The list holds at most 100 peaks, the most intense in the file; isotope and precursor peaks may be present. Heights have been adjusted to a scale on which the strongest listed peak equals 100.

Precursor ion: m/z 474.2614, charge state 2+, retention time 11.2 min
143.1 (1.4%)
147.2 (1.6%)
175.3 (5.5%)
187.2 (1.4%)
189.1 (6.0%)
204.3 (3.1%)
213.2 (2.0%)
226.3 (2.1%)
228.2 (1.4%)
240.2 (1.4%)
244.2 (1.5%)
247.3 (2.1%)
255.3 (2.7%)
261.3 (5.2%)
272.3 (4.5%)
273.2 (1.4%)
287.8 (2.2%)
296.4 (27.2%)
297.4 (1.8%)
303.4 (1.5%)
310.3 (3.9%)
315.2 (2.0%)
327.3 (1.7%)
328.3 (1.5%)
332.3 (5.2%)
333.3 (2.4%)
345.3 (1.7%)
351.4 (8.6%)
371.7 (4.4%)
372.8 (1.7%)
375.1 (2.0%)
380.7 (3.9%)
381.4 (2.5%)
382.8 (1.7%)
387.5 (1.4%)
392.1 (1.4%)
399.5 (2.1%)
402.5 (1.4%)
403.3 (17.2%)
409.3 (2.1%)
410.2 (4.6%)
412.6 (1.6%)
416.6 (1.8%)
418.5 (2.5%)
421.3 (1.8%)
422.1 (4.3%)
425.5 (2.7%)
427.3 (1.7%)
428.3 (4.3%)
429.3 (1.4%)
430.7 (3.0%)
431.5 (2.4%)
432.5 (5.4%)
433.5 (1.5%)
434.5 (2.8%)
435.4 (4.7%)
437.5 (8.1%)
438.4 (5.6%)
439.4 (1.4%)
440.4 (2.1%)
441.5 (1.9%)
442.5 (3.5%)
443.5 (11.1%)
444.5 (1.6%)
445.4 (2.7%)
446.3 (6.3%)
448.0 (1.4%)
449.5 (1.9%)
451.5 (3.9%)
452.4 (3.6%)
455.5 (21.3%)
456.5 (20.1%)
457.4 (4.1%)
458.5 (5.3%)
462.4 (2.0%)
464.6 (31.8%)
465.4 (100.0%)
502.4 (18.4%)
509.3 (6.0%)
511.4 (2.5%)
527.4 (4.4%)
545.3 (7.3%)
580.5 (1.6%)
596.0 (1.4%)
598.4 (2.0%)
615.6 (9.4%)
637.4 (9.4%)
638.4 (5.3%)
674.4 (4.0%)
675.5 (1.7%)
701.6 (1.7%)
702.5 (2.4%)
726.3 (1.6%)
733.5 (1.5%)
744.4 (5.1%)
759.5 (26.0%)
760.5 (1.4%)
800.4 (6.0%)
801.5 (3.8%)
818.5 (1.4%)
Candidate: STGSLVAQGK (0.99)
PTMs: none
Intensity explained: 39%
Backbone bonds with an ion: 7 of 9
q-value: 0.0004
Neutral mass: 946.508 Da
Fragment annotation:
b2+	189.1
y2+	204.3
y3+	332.3
y4+	403.3
b5-H2O+	428.3
b5-H2O+ isotope	429.3
b5+	446.3
precursor-H2O++	465.4
y5+	502.4
b6-H2O+	527.4
b6+	545.3
y6+	615.6
y7+	702.5
b8+	744.4
y8+	759.5
y8+ isotope	760.5

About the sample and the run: The sample was obtained from Magallana gigas. Conditions of this sample: material: gill mitochondria. The digest was prepared with trypsin. Method used for fragmentation: CID. Fragment m/z values are accurate only to about 0.5.